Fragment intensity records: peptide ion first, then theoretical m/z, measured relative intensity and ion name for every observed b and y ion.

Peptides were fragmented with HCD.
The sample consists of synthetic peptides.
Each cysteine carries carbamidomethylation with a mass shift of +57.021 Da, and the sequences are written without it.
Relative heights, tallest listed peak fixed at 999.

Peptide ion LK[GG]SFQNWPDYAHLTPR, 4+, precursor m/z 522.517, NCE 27
272.172 | 20 y2
312.185 | 20 y5++
356.229 | 30 b2
357.186 | 70 y9+++
359.698 | 20 b5++
373.219 | 40 y3
416.719 | 20 b6++
419.212 | 10 y10+++
429.235 | 70 y7++
443.261 | 10 b3
486.303 | 50 y4
486.749 | 70 y8++
509.759 | 30 b7++
535.275 | 999 y9++
590.330 | 30 b4
623.362 | 70 y5
628.315 | 70 y10++
685.336 | 30 y11++
694.399 | 40 y6
697.330 | 20 b10++
718.388 | 50 b5
832.431 | 150 b6
857.463 | 30 y7
972.490 | 20 y8
1069.542 | 30 y9

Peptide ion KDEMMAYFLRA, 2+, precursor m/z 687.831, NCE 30
244.129 | 500 b2
246.156 | 143 y2
359.240 | 143 y3
373.172 | 262 b3
504.212 | 202 b4
506.309 | 369 y4
635.253 | 202 b5
643.307 | 214 b10++
669.372 | 702 y5
706.290 | 143 b6
740.409 | 999 y6
869.353 | 83 b7
871.449 | 892 y7
1002.490 | 500 y8
1016.422 | 48 b8
1129.506 | 24 b9
1131.533 | 595 y9
1246.559 | 845 y10

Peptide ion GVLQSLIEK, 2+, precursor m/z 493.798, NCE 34
147.113 | 180 y1
157.097 | 460 b2
270.181 | 120 b3
276.155 | 300 y2
359.211 | 30 y6++
389.239 | 290 y3
398.240 | 40 b4
415.753 | 100 y7++
502.324 | 160 y4
589.356 | 999 y5
717.414 | 679 y6
830.498 | 799 y7

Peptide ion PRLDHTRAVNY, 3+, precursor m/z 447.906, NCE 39
182.081 | 599 y1
241.640 | 140 b4++
254.161 | 390 b2
296.124 | 30 y2
310.169 | 200 b5++
360.693 | 70 b6++
367.245 | 50 b3
438.744 | 809 b7++
474.262 | 390 b8++
482.272 | 999 b4
523.796 | 250 b9++
580.818 | 300 b10++
619.331 | 90 b5
622.331 | 30 y5
720.379 | 30 b6
723.378 | 60 y6
860.437 | 10 y7

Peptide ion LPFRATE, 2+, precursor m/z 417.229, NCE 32
148.060 | 100 y1
211.144 | 30 b2
249.108 | 30 y2
360.687 | 929 y6++
476.246 | 160 y4
623.315 | 929 y5
720.367 | 999 y6

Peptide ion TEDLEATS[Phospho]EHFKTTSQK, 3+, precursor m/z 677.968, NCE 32
147.113 | 160 y1
231.098 | 879 b2
275.171 | 80 y2
346.124 | 999 b3
362.203 | 120 y3
459.209 | 120 b4
463.251 | 130 y4
564.299 | 190 y5
692.394 | 90 y6
722.827 | 260 y12++
787.348 | 100 y13++
839.462 | 140 y7
843.890 | 769 y14++
901.404 | 360 y15++
976.521 | 130 y8
1105.564 | 110 y9

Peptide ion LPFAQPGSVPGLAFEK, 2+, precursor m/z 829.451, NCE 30
147.113 | 70 y1
211.144 | 190 b2
276.155 | 60 y2
358.213 | 150 b3
423.224 | 100 y3
429.250 | 220 b4
494.261 | 80 y4
551.301 | 60 y11++
557.308 | 400 b5
607.345 | 20 y5
654.361 | 20 b6
664.366 | 20 y6
761.419 | 649 y7
772.909 | 110 y15++
798.414 | 30 b8
860.488 | 50 y8
897.483 | 100 b9
947.520 | 40 y9
1004.541 | 80 y10
1051.557 | 40 b11
1101.594 | 999 y11
1164.641 | 20 b12
1229.652 | 40 y12
1235.678 | 10 b13
1300.690 | 60 y13
1447.758 | 40 y14

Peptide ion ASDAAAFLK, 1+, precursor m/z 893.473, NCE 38
147.113 | 500 y1
159.076 | 150 b2
260.197 | 490 y2
274.103 | 999 b3
345.140 | 899 b4
407.265 | 340 y3
416.178 | 939 b5
478.302 | 230 y4
487.215 | 380 b6
549.340 | 80 y5
620.377 | 60 y6
634.283 | 50 b7

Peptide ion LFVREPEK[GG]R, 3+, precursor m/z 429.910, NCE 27
175.119 | 20 y1
261.160 | 40 b2
322.180 | 20 y4++
417.257 | 60 y2
464.752 | 50 y6++
514.286 | 859 y7++
587.820 | 999 y8++
643.352 | 40 y4
645.372 | 10 b5
772.395 | 20 y5

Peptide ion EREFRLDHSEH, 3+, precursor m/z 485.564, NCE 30
156.077 | 969 y1
285.119 | 40 y2
359.685 | 50 b5++
372.151 | 60 y3
415.194 | 60 b3
473.741 | 579 b7++
509.210 | 130 y4
520.749 | 80 y8++
542.270 | 70 b8++
585.270 | 40 y9++
585.786 | 160 b9++
624.237 | 20 y5
650.307 | 999 b10++

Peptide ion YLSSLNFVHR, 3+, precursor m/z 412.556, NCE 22
175.119 | 70 y1
277.155 | 130 b2
279.661 | 10 y4++
312.178 | 140 y2
336.682 | 50 y5++
393.224 | 130 y6++
411.246 | 130 y3
436.741 | 130 y7++
480.257 | 999 y8++
536.799 | 210 y9++
558.315 | 140 y4
672.358 | 190 y5
678.346 | 10 b6
785.442 | 60 y6
872.474 | 20 y7
959.506 | 10 y8

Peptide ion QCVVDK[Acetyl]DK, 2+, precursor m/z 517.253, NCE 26
147.113 | 110 y1
262.140 | 100 y2
289.096 | 180 b2
323.674 | 20 y5++
373.208 | 80 y6++
388.165 | 50 b3
432.245 | 280 y3
547.272 | 929 y4
646.341 | 999 y5
745.409 | 679 y6
887.393 | 30 b7
905.440 | 100 y7

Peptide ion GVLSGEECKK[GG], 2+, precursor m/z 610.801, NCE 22
157.097 | 100 b2
261.156 | 100 y1
270.181 | 270 b3
357.213 | 190 b4
389.251 | 40 y2
414.235 | 20 b5
432.698 | 20 y6++
476.214 | 220 y7++
532.756 | 999 y8++
543.277 | 60 b6
549.281 | 130 y3
582.290 | 180 y9++
672.320 | 40 b7
678.324 | 150 y4
807.367 | 120 y5
832.351 | 20 b8
864.388 | 450 y6
951.420 | 739 y7
960.445 | 60 b9
1064.504 | 140 y8